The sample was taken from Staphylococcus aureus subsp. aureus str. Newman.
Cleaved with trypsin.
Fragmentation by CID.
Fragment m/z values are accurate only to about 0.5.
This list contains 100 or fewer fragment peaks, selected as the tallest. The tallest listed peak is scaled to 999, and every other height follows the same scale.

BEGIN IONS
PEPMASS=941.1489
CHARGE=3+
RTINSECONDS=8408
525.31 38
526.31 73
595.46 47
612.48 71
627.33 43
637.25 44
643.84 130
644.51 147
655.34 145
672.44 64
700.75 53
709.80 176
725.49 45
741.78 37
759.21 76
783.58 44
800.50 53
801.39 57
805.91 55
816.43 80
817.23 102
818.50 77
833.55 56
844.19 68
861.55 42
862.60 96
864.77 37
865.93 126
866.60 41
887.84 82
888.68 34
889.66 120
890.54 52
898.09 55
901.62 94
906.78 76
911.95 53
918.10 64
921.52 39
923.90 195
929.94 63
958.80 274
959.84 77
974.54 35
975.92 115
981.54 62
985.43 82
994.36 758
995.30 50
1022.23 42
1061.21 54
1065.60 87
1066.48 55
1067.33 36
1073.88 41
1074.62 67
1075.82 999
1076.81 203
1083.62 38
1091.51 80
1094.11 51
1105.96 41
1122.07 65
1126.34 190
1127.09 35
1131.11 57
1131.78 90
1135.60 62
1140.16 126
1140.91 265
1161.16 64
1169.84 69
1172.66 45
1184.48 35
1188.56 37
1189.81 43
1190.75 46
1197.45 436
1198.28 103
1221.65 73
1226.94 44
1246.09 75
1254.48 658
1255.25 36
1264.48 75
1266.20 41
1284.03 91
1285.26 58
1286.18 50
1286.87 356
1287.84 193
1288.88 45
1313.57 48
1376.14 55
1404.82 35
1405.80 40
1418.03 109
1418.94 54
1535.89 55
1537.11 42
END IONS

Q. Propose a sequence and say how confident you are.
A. SGGINNEYAGQVDVMPTILHLAGIDTK(+8) [99%]

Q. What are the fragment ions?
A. y6 = 612.48 | b7-17 = 655.34 | b7 = 672.44 | y13^2 = 709.80 | y7 = 725.49 | y8 = 862.60 | y16^2 = 865.93 | b18^2 = 923.90 | y18^2 = 958.80 | y9 = 975.92 | y19^2 = 994.36 | y20^2 = 1075.82 | b11 = 1091.51 | y21^2 = 1140.16 | y11 = 1189.81 | b12 = 1190.75 | y22^2 = 1197.45 | y23^2 = 1254.48 | b25^2 = 1284.03 | y12 = 1286.87 | y12 13C = 1287.84 | b14 = 1404.82 | y13 = 1418.03 | y13 13C = 1418.94 | b15 = 1535.89

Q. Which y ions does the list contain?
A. y6, y7, y8, y9, y11, y12, y13, y16, y18, y19, y20, y21, y22 and y23.